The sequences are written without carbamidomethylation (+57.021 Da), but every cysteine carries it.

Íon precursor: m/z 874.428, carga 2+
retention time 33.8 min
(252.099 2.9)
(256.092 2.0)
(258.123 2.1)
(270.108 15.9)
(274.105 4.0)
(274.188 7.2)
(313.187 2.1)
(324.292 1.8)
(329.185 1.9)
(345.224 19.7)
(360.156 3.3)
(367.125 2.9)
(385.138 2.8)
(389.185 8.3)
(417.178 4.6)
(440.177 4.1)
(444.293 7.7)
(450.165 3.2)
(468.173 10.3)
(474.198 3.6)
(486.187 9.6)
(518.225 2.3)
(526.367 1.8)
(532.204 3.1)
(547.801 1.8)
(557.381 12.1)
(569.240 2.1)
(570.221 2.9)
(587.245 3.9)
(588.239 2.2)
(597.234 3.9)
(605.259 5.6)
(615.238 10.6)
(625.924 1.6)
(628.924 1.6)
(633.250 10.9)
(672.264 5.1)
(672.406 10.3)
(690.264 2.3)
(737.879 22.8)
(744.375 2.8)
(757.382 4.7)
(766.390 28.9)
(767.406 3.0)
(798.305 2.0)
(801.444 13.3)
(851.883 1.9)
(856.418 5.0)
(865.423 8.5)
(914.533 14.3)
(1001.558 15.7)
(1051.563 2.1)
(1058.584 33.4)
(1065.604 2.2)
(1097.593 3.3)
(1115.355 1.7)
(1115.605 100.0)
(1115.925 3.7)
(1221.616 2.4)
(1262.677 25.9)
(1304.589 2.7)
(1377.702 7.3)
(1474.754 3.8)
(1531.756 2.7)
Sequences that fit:
1. TDGPDFGGSLEDLVAVR 99%
Chemical formula: C75H118N20O28
Calculated monoisotopic mass: 1746.8424 Da
Share of listed intensity explained: 83%
Backbone bonds with an ion: 14 of 16
Protein: Indole-3-glycerol phosphate synthase (trpC, Q1CZH5)
Protein positions: 88-104
Protein's organism: Myxococcus xanthus
Order not fixed by the main ion series: T1-D2, V16-R17
Fragment assignments:
(252.099 2.9) = n/a
(256.092 2.0) = b3-H2O
(258.123 2.1) = n/a
(270.108 15.9) = internal DGP
(274.105 4.0) = b3
(274.188 7.2) = y2
(313.187 2.1) = n/a
(324.292 1.8) = n/a
(329.185 1.9) = n/a
(345.224 19.7) = y3
(360.156 3.3) = internal PDF
(367.125 2.9) = n/a
(385.138 2.8) = internal DGPD
(389.185 8.3) = n/a
(417.178 4.6) = internal GPDF
(440.177 4.1) = n/a
(444.293 7.7) = y4
(450.165 3.2) = n/a
(468.173 10.3) = b5-H2O
(474.198 3.6) = internal PDFGG
(486.187 9.6) = b5
(518.225 2.3) = n/a
(526.367 1.8) = n/a
(532.204 3.1) = n/a
(547.801 1.8) = n/a
(557.381 12.1) = y5
(569.240 2.1) = n/a
(570.221 2.9) = n/a
(587.245 3.9) = n/a
(588.239 2.2) = n/a
(597.234 3.9) = n/a
(605.259 5.6) = a6
(615.238 10.6) = b6-H2O
(625.924 1.6) = n/a
(628.924 1.6) = n/a
(633.250 10.9) = b6
(672.264 5.1) = b7-H2O
(672.406 10.3) = y6
(690.264 2.3) = b7
(737.879 22.8) = y14^2
(744.375 2.8) = n/a
(757.382 4.7) = y15-H2O^2
(766.390 28.9) = y15^2
(767.406 3.0) = n/a
(798.305 2.0) = n/a
(801.444 13.3) = y7
(851.883 1.9) = n/a
(856.418 5.0) = n/a
(865.423 8.5) = prec-H2O^2
(914.533 14.3) = y8
(1001.558 15.7) = y9
(1051.563 2.1) = n/a
(1058.584 33.4) = y10
(1065.604 2.2) = n/a
(1097.593 3.3) = y11-H2O
(1115.355 1.7) = n/a
(1115.605 100.0) = y11
(1115.925 3.7) = n/a
(1221.616 2.4) = n/a
(1262.677 25.9) = y12
(1304.589 2.7) = n/a
(1377.702 7.3) = y13
(1474.754 3.8) = y14
(1531.756 2.7) = y15

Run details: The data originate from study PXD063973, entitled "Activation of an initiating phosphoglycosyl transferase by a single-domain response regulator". The biological source of the sample is Myxococcus xanthus DK 1622. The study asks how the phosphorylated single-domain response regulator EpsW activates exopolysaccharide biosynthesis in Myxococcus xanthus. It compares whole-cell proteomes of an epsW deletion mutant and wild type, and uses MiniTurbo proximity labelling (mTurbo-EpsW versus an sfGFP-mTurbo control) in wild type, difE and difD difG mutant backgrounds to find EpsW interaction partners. The digest was prepared with trypsin. Which instrument and fragmentation? Orbitrap Exploris 480 and HCD.